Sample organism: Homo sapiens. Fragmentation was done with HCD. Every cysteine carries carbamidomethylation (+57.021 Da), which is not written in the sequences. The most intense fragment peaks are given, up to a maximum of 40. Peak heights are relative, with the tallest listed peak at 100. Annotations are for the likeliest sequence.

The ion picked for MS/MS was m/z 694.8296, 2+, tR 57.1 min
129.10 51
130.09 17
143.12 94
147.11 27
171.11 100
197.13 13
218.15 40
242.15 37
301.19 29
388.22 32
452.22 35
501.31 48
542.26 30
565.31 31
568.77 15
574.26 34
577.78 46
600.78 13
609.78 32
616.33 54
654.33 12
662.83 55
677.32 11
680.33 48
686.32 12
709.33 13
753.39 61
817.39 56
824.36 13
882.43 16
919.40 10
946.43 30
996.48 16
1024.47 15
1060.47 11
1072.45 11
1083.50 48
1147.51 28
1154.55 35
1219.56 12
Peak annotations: y1 +K = 147.11 | y2 +A = 218.15 | y4 +SM(ox) = 452.22 | y5 +L = 565.31 | y6 +D = 680.33 | y7 +H = 817.39 | y8 +E = 946.43 | y9 +N = 1060.47 | y10 +S = 1147.51 | y10++ = 574.26 | y11++ +A = 609.78 | b2 +GL = 171.11 | b3 +A = 242.15 | b7 = 709.33 | b8 +D = 824.36 | b10 +LS = 1024.47 | y1-H2O = 129.10 | y1-NH3 = 130.09 | y3-CH4SO = 301.19 | y4-CH4SO = 388.22 | y5-CH4SO = 501.31 | y6-CH4SO = 616.33 | y7-CH4SO = 753.39 | y8-CH4SO = 882.43 | y10-CH4SO = 1083.50 | y10-CH4SO++ = 542.26 | y11-CH4SO = 1154.55 | y11-CH4SO++ = 577.78 | y11-H2O++ = 600.78 | a2 = 143.12 | a10 = 996.48 | parent-CH4SO++ = 662.83 | parent-NH3++ = 686.32
Ranking:
1) GLASNEHDLSM(ox)AK | 99%
Modified residues: oxidation on M11
Calculated monoisotopic mass: 1387.6402 Da
Explained intensity: 93%